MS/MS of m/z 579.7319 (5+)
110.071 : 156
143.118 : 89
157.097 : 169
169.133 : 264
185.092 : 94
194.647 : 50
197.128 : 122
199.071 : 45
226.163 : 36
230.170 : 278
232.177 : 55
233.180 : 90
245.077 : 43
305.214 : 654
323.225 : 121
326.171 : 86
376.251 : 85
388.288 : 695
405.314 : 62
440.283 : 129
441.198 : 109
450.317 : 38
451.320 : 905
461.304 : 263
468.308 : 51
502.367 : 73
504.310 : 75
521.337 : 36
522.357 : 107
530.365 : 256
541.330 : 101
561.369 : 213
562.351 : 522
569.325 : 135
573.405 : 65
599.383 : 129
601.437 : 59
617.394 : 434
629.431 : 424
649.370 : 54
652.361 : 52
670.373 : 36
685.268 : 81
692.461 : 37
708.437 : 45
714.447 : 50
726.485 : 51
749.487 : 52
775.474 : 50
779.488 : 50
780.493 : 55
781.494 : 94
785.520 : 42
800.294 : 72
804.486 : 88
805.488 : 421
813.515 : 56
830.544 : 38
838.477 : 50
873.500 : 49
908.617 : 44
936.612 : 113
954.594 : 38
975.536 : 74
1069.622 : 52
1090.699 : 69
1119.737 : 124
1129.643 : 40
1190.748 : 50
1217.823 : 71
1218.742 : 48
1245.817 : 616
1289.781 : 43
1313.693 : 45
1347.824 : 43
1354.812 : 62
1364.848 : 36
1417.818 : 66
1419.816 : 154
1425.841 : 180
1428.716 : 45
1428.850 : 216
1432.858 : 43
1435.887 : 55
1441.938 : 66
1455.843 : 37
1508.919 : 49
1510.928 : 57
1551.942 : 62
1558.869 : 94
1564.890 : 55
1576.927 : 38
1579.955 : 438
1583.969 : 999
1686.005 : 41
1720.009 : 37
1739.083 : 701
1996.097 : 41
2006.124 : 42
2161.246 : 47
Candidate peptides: {"SPK(tmtpro)PVK(tmtpro)PVEDEDDTGLQK(tmtpro)": "99%"}
PTMs: a TMTpro tag on K3, a TMTpro tag on K6 and a TMTpro tag on K18
Formula: C109[13C]21H215N25[15N]6O41
Matched intensity: 36%
Bonds covered: 10 of 17
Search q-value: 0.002
Observed mass: 2893.623 Da
What each peak is:
ion	m/z
a2	157.097
b2	185.092
y1 2+	226.163
intact tag	305.214
internal-PVE	326.171
internal-PVED	441.198
y1	451.320
y2-H2O	561.369
y2-NH3	562.351
b3-H2O	599.383
b3	617.394
internal-K(tmtpro)PV	629.431
internal-PVEDED	685.268
y3	692.461
b4	714.447
internal-PK(tmtpro)PV	726.485
y4	749.487
a5	785.520
b5	813.515
internal-PVK(tmtpro)PVE	954.594
a6	1217.823
b6	1245.817
b8	1441.938
b10	1686.005

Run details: Organism(s): Rattus norvegicus. Experimental condition: material: hippocampus; time: young adult (8 weeks old at start); tmt mix: ethanol gavage and water gavage rats; fraction: 21. The digestion used trypsin. Source instrument: Q Exactive HF.